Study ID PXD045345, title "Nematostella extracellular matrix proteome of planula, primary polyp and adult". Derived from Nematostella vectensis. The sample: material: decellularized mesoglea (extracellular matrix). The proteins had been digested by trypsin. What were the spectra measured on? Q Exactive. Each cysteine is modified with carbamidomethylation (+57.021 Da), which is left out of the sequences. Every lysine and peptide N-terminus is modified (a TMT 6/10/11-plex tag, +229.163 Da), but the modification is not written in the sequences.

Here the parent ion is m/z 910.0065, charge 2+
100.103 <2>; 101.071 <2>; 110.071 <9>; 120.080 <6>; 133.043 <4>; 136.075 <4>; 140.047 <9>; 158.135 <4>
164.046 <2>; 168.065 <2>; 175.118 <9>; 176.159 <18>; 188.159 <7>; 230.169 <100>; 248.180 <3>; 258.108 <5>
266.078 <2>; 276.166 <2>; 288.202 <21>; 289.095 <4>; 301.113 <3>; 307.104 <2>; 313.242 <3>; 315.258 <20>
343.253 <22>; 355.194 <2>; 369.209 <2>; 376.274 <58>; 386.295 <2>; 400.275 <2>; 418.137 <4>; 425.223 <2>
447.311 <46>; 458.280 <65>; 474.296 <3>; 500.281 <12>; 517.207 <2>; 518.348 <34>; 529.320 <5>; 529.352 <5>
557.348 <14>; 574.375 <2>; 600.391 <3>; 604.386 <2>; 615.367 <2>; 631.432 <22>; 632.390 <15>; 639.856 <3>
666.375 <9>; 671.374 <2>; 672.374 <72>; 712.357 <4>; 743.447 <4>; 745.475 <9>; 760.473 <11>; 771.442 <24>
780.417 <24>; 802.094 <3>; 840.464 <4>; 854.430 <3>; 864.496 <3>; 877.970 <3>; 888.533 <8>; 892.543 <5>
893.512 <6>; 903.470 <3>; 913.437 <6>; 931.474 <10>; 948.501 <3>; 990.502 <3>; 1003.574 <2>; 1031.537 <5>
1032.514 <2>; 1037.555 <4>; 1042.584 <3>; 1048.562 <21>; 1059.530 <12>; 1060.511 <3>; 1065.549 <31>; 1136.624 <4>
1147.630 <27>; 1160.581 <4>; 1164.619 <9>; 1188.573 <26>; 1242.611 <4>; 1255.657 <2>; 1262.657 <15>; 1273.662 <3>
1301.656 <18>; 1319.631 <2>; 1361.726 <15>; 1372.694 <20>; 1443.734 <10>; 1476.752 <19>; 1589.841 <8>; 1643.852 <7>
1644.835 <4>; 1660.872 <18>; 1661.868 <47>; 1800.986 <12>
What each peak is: y(1)+ +K = 376.274 | y(2)+ +A = 447.311 | y(3)+ +A = 518.348 | y(4)+ +L = 631.432 | y(5)+ +E = 760.473 | y(6)+ +Q = 888.533 | y(7)+ +C = 1048.562 | y(8)+ +V = 1147.630 | y(9)+ +D = 1262.657 | y(10)+ +V = 1361.726 | y(11)+ +D = 1476.752 | b(1)+ +I = 343.253 | b(2)+ +D = 458.280 | b(3)+ +V = 557.348 | b(4)+ +D = 672.374 | b(5)+ +V = 771.442 | b(6)+ +C = 931.474 | b(7)+ +Q = 1059.530 | b(8)+ +E = 1188.573 | b(9)+ +L = 1301.656 | b(10)+ +A = 1372.694 | b(11)+ +A = 1443.734 | y(5)-NH3+ = 743.447 | y(7)-NH3+ = 1031.537 | a(1)+ = 315.258 | a(3)+ = 529.352 | a(8)+ = 1160.581 | a(9)+ = 1273.662 | internal-QE = 258.108 | internal-CQ = 289.095 | internal-CQE = 418.137 | internal-VCQE = 517.207 | immonium Q = 101.071 | immonium C(cam) = 133.043 | tag ion = 230.169
Possible sequences:
* IDVDVCQELAAK [very high]
Modifications: only the fixed ones
Matched intensity: 63%
Backbone bonds with an ion: 11 of 11
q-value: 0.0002
Protein: Thioredoxin-like protein 1 (NEMVEDRAFT_v1g165919, A7S3A4)
Taxon: Nematostella vectensis
Residues whose order the peaks leave open: none